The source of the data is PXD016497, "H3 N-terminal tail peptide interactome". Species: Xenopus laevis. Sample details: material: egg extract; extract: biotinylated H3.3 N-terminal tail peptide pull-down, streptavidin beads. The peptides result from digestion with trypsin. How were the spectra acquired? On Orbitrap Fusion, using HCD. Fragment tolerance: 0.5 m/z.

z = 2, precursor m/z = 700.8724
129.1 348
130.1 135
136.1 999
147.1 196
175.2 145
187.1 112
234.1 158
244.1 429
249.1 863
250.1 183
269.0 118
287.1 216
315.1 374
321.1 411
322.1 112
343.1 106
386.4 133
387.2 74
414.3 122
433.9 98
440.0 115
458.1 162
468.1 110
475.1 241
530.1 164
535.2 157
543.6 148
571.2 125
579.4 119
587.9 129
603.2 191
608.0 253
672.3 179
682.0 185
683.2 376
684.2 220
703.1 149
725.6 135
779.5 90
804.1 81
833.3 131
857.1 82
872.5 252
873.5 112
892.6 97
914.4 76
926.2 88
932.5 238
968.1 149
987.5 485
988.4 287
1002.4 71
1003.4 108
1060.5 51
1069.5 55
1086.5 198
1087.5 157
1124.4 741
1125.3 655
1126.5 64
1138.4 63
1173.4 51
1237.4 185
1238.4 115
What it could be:
* ADGAVDGIVKAQEK [almost certain, 99%]
Modified residues: none | Molecular formula: C59H101N17O22 | Monoisotopic mass: 1399.7307 Da | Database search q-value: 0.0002 | Neutral mass: 1399.730 Da
What each peak is:
129.1 348 y1-H2O
130.1 135 none
136.1 999 none
147.1 196 y1
175.2 145 none
187.1 112 b2
234.1 158 none
244.1 429 b3
249.1 863 none
250.1 183 none
269.0 118 none
287.1 216 a4
315.1 374 b4
321.1 411 none
322.1 112 none
343.1 106 none
386.4 133 none
387.2 74 none
414.3 122 b5
433.9 98 none
440.0 115 none
458.1 162 none
468.1 110 none
475.1 241 y4
530.1 164 none
535.2 157 none
543.6 148 none
571.2 125 none
579.4 119 y11++
587.9 129 none
603.2 191 y5
608.0 253 y12++
672.3 179 none
682.0 185 none
683.2 376 none
684.2 220 none
703.1 149 none
725.6 135 none
779.5 90 none
804.1 81 none
833.3 131 none
857.1 82 none
872.5 252 y8
873.5 112 y8 isotope
892.6 97 none
914.4 76 none
926.2 88 none
932.5 238 none
968.1 149 none
987.5 485 y9
988.4 287 y9 isotope
1002.4 71 none
1003.4 108 none
1060.5 51 none
1069.5 55 y10-NH3
1086.5 198 y10
1087.5 157 y10 isotope
1124.4 741 none
1125.3 655 none
1126.5 64 none
1138.4 63 none
1173.4 51 none
1237.4 185 none
1238.4 115 none